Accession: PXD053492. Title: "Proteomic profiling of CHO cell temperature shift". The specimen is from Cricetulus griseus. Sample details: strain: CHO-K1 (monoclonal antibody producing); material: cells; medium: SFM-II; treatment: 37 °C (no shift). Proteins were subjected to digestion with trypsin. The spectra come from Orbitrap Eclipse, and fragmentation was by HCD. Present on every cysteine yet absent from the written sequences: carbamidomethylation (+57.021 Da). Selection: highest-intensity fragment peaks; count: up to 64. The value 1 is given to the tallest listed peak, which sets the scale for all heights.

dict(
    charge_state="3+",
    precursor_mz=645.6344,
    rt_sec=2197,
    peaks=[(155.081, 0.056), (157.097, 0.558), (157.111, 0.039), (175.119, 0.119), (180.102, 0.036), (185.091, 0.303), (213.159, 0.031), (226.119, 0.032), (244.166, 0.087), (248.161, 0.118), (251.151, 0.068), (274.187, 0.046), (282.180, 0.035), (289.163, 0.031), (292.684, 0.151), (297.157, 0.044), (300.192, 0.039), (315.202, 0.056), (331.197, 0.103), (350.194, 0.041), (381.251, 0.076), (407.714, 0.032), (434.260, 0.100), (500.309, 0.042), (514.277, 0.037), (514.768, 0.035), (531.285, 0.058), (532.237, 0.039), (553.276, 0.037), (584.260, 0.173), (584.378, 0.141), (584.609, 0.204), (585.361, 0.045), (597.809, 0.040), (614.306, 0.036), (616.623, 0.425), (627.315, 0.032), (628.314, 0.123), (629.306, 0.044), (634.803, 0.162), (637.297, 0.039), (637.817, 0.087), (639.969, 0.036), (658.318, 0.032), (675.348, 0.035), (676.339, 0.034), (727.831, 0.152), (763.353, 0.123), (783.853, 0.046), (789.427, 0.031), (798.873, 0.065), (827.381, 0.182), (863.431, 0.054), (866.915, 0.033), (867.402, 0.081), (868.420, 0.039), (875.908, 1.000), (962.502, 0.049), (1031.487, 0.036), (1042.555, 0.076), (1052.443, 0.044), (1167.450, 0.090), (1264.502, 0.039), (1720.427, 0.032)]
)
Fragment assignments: 175.119 (y1 +R) | 292.684 (y5^2) | 350.194 (y6^2 +D) | 407.714 (y7^2 +D) | 634.803 (y13^2) | 727.831 (y15^2 +GE) | 763.353 (y16^2 +A) | 798.873 (y17^2 +A) | 827.381 (y18^2 +G) | 875.908 (y19^2 +P) | 616.623 (y20^3 +P) | 185.091 (b2 +SP) | 866.915 (y19-18^2) | 867.402 (y19-17^2) | 157.097 (a2) | 639.969 (p-17^3) | 155.081 (internal PG) | 226.119 (internal PGA) | 297.157 (internal PGAA)
ID: SPPGAAGEGPGGADDDGPVRR (confidence 99%)
Elemental formula: C78H123N27O31
Calculated monoisotopic mass: 1933.8878 Da
Precursor mass error: -3.3 ppm
Explained intensity: 57%
Backbone bonds with an ion: 11 of 20
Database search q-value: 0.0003
Protein match: Protein phosphatase 1 regulatory subunit 14 (Ppp1r14b, A0A9J7JLI8)
Organism: Cricetulus griseus
Measured neutral mass: 1933.881 Da
Order taken from the database: G7-E8, G9-D14, G17-R20